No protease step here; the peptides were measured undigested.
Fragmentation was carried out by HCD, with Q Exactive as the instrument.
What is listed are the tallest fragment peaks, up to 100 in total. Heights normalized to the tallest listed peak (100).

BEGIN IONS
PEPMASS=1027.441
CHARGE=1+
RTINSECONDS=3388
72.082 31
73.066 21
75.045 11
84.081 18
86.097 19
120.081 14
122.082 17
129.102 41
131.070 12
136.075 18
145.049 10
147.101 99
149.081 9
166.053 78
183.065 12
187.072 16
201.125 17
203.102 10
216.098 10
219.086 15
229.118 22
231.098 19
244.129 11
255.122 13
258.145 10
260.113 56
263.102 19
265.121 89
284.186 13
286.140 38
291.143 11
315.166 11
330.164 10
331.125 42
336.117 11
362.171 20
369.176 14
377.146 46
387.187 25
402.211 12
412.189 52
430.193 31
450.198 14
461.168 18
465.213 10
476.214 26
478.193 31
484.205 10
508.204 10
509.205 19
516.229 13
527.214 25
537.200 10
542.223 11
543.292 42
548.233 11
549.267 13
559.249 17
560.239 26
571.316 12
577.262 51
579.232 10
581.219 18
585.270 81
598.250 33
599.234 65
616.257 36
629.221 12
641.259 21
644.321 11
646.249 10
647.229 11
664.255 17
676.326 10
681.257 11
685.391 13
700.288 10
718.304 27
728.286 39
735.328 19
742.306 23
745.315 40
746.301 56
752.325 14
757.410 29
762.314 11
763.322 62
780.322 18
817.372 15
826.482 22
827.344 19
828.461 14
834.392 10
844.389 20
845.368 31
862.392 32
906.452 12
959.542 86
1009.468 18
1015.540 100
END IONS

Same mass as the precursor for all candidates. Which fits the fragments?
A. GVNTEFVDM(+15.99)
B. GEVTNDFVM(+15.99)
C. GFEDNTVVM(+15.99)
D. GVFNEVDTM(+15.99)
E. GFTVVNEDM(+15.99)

B (GEVTNDFVM(+15.99)). How many b and y ions match? 3 for A, 12 for B, 5 for C, 2 for D and 2 for E.

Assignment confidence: 0.99
Explained peaks:
| m/z | ion |
|---|---|
| 72.08 | V immonium |
| 120.08 | F immonium |
| 166.05 | y1 |
| 187.07 | b2 |
| 201.13 | y2-CH4SO |
| 258.15 | a3 |
| 265.12 | y2 |
| 286.14 | b3 |
| 315.17 | internal VTN |
| 330.16 | internal EVT |
| 331.13 | internal TND |
| 362.17 | internal DFV |
| 369.18 | b4-H2O |
| 377.15 | internal NDF |
| 387.19 | b4 |
| 412.19 | y3 |
| 430.19 | internal VTND |
| 476.21 | internal NDFV |
| 478.19 | internal TNDF |
| 484.21 | b5-NH3 |
| 509.21 | y4-H2O |
| 527.21 | y4 |
| 577.26 | y5-CH4SO |
| 598.25 | b6-H2O |
| 599.23 | b6-NH3 |
| 616.26 | b6 |
| 641.26 | y5 |
| 735.33 | a7 |
| 742.31 | y6 |
| 745.32 | b7-H2O |
| 746.30 | b7-NH3 |
| 763.32 | b7 |
| 834.39 | a8 |
| 844.39 | b8-H2O |
| 845.37 | b8-NH3 |
| 862.39 | b8 |